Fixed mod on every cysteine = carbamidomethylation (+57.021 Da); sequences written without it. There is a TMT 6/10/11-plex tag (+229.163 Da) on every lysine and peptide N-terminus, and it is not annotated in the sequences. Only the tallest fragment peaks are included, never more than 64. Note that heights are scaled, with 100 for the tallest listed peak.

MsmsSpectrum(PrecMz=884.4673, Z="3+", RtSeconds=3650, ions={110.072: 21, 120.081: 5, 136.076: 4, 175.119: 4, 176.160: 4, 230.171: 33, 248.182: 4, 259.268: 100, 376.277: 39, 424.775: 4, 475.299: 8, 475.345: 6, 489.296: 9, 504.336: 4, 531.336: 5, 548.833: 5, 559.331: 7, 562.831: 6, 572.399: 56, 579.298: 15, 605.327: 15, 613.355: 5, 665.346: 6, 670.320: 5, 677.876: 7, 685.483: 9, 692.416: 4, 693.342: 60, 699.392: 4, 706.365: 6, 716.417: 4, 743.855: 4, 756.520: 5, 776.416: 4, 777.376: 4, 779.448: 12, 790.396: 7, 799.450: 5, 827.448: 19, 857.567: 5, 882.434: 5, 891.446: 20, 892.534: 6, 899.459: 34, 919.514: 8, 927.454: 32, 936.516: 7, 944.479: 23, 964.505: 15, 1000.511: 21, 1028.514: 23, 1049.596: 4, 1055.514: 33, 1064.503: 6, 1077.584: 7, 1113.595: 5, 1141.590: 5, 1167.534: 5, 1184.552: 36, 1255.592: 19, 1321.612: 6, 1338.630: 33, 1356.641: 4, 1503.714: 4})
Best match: YGENPHQEATFYQTALPVK [0.99]
Calculated monoisotopic mass: 2650.3797 Da
Error: +0.1 ppm
Share of listed intensity explained: 53%
Backbone bonds with an ion: 15 of 18
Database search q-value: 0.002
Measured neutral mass: 2650.380 Da
Residues the ladder does not order: Y1-E3, Y12-Q13
Peak assignments:
Imm-H	110.072
Imm-F	120.081
Imm-Y	136.076
cleaved tag	230.171
y1	376.277
y2	475.345
y3	572.399
b3	579.298
a4	665.346
y4	685.483
b4	693.342
y5	756.520
b5	790.396
y6	857.567
a6	899.459
b6	927.454
b7	1055.514
b8-NH3	1167.534
b8	1184.552
b9	1255.592
b10-H2O	1338.630
b10	1356.641
b11	1503.714

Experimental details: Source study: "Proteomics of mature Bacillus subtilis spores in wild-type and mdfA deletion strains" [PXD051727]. Species sampled: Bacillus subtilis PY79. Recorded for this sample: strain: PY79; material: mature spores; extract: high pH reversed-phase peptide fraction; fraction: 4. enzyme=trypsin. The instrument used was Orbitrap Fusion.